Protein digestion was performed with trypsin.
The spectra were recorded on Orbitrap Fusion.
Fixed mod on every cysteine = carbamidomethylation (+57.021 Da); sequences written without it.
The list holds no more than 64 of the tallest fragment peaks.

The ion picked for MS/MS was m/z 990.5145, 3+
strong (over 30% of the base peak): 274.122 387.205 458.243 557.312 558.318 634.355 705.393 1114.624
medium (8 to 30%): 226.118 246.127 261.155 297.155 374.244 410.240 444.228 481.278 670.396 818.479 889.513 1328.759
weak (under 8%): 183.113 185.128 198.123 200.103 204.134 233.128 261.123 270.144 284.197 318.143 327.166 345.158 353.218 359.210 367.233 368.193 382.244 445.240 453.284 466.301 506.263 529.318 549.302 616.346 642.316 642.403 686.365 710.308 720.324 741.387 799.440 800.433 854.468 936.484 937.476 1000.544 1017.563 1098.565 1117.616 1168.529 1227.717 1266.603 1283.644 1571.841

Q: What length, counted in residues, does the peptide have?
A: A total of 29 residues.

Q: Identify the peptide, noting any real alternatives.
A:
- CLIAVLENGQNADGSVTLPQALAPYLGGK, 0.99

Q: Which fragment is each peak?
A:
1114.624  y11
634.355  y6
274.122  b2
705.393  y7
387.205  b3
458.243  b4
557.312  b5
226.118  internal-PQ
246.127  a2
297.155  internal-PQA
889.513  y9
261.155  y3
1328.759  y13
818.479  y8
410.240  internal-LPQA
374.244  y4
481.278  internal-PQALA
670.396  b6
529.318  a5
261.123  internal-PY
799.440  b7
359.210  a3
1227.717  y12
1283.644  b12
233.128  internal-PY-28
549.302  y11-17^2
1098.565  b10
284.197  internal-IAV
353.218  internal-ALAP
1017.563  y10
198.123  internal-PQ-28
200.103  internal-QA
204.134  y2
642.403  a6
185.128  internal-IA
1266.603  b12-17